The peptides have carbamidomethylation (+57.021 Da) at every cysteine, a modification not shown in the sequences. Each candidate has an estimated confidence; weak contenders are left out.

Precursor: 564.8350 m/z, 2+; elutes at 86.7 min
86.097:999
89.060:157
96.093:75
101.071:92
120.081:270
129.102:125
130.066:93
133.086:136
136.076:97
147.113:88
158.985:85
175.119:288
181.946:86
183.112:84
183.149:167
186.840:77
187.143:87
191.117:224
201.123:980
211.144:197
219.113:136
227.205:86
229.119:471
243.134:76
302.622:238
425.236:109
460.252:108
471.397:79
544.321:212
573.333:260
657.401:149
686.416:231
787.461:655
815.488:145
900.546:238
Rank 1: DLLTLLEGVR, probability 99%
Calculated mass: 1127.6550 Da | Mass error: +0.4 ppm | Share of listed intensity explained: 58% | Cleavages seen: 6 of 9 | Source protein: SWIRM domain-containing protein (ASPBRDRAFT_170031, A0A1L9UX26) | Residues: 19-28 | Taxon: Aspergillus brasiliensis
Peaks accounted for: L/I immonium at 86.097, a2 at 201.123, y7 at 787.461, b2 at 229.119, y1 at 175.119, y5 at 573.333, y8 at 900.546, y6 at 686.416, b4-H2O at 425.236, y4 at 460.252, internal-LE at 243.134

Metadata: The analysed material came from Aspergillus brasiliensis CBS 101740. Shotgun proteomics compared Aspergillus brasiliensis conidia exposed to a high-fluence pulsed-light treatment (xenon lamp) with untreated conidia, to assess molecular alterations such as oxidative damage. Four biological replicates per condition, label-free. Sample conditions: strain: CBS 101740; material: conidia; treatment: untreated control; dose: 0 J/cm2. Proteolysis: trypsin. Source instrument: Q Exactive HF.